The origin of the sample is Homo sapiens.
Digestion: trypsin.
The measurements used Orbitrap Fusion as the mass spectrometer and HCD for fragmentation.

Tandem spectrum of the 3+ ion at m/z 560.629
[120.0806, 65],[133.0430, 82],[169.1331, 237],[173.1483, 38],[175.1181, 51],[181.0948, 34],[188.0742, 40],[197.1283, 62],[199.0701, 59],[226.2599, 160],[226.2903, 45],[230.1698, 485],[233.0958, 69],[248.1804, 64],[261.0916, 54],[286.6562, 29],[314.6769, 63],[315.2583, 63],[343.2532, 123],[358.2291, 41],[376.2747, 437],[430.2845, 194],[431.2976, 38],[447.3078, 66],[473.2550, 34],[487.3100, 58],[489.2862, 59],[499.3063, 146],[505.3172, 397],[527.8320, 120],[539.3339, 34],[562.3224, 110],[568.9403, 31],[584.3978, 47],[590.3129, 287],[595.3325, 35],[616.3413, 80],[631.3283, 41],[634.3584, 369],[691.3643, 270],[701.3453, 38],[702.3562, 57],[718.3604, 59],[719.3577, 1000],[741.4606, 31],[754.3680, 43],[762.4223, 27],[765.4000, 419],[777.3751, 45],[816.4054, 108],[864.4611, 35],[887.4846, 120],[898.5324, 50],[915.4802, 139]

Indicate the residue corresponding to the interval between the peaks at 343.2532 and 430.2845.
That is a gap of 87.0313, so it matches serine (S) (residue mass 87.0320).

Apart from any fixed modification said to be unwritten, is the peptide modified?
Yes, this peptide carries a TMT 6/10/11-plex tag on the N-terminus, carbamidomethylation on C3 and a TMT 6/10/11-plex tag on K10.

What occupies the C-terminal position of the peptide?
K, lysine.

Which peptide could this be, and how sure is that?
[TMT6plex]-LSC[Carbamidomethyl]EPVMEEK[TMT6plex]
Confidence: 0.99

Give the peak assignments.
376.2747 y1, 505.3172 y2, 634.3584 y3, 765.4000 y4, 864.4611 y5, 343.2532 b1, 430.2845 b2, 590.3129 b3, 719.3577 b4, 816.4054 b5, 915.4802 b6, 487.3100 y2-H2O, 701.3453 b4-H2O, 315.2583 a1, 562.3224 a3, 691.3643 a4, 887.4846 a6, 169.1331 internal-PV-CO, 197.1283 internal-PV, 233.0958 internal-ME-CO, 261.0916 internal-ME, 133.0430 immonium C(cam), 230.1698 whole tag

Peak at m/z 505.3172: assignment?
The peak at m/z 505.3172 is the ion y2, which here means the last 2 residues (EK), charge 1+.

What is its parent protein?
Cdc42 effector protein 3 (CDC42EP3, Q9UKI2), residues 143 to 152.